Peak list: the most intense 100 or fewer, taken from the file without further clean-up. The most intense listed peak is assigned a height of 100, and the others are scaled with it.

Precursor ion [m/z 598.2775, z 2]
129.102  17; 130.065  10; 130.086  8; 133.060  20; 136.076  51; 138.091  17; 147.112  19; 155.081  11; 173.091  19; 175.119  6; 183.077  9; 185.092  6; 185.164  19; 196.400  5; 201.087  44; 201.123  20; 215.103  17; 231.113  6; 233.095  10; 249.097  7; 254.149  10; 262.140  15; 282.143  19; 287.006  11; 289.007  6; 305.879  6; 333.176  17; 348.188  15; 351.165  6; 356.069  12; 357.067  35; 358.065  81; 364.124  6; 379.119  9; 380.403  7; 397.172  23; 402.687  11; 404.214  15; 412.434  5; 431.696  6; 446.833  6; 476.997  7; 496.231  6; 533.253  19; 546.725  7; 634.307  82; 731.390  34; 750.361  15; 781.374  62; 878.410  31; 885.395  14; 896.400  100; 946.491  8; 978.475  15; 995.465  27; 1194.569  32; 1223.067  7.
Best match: EAVDFTEAADK 99%
Molecular formula: C51H78N12O21
Matched intensity: 46%
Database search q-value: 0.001
Peptide ends: one end was not made by the enzyme
Order taken from the database: E1-A2
Ions assigned: y(1)-H2O at 129.102, y(1)-NH3 at 130.086, y(1) at 147.112, a(2) at 173.091, b(2)-H2O at 183.077, b(2) at 201.087, int. VD at 215.103, y(2) at 262.140, b(3)-H2O at 282.143, y(3) at 333.176, b(4)-H2O at 397.172, y(4) at 404.214, y(5) at 533.253, y(6) at 634.307, y(7) at 781.374, y(8) at 896.400, y(9) at 995.465

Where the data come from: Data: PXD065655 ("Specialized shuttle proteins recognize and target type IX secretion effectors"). The origin of the sample is Flavobacterium johnsoniae. Experimental condition: strain: CJ1827 (streptomycin-resistant derivative of ATCC 17061); material: cell lysate; medium: Casitone Yeast Extract (CYE); extract: anti-GFP co-immunoprecipitation after DSSO cross-linking. The digesting enzyme was trypsin. Acquired on Q Exactive Plus. Fragments with a clear isotope pattern were recalculated as singly charged ions.